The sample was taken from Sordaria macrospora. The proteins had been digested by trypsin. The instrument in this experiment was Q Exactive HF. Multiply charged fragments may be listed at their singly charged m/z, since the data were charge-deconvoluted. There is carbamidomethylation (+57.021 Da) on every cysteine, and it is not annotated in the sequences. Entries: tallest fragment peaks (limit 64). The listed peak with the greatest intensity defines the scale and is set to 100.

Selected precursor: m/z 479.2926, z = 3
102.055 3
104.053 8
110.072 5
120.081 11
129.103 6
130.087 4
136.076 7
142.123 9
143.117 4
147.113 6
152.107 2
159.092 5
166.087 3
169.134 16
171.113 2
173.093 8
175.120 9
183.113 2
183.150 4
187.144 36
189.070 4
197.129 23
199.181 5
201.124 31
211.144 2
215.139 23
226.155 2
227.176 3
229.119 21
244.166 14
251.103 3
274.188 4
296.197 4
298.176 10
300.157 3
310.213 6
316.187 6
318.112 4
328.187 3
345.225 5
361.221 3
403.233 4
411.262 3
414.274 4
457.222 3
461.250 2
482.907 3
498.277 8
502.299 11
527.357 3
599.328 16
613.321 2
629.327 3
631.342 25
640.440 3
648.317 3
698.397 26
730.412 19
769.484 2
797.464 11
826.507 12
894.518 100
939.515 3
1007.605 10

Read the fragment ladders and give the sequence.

In neutral form, the 3+ precursor at m/z 479.2926 has a mass of 1434.856 Da.

y fragments, read from the C-terminus, starting with one water and one proton (19.018):
y1 175.120: +156.102 = R
y2 274.188: +99.068 = V
y3 361.221: +87.033 = S
y4 498.277: +137.056 = H
y5 599.328: +101.051 = T
y6 698.397: +99.069 = V
y7 797.464: +99.067 = V
y8 894.518: +97.054 = P
y9 1007.605: +113.087 = L/I
Spacing between the final y ion and MH+: 428.26 = an unassigned stretch

Reading, N- to C-terminus: <428.26>LPVVTHSVR (unresolved stretches are given as masses). Leu and Ile weigh the same, so both are written L.

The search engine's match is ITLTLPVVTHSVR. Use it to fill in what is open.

428.26 Da is ITLT, whose residues add up to 428.263.
The peptide's calculated mass is 1434.856 Da.

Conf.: 0.99
Explained peaks:
y8 894.518
a2 187.144
int(VT) 201.124
y6 698.397
b2-H2O 197.129
b2 215.139
y5 599.328
y7 797.464
y9 1007.605
int(TLT-H2O) 298.176
y1 175.120
y4 498.277
b3-H2O 310.213
int(TLT) 316.187
H immonium 110.072
int(LP-CO) 183.150
int(PVV) 296.197
y2 274.188
y3 361.221
b4-H2O 411.262
int(LP) 211.144
int(VT-H2O) 183.113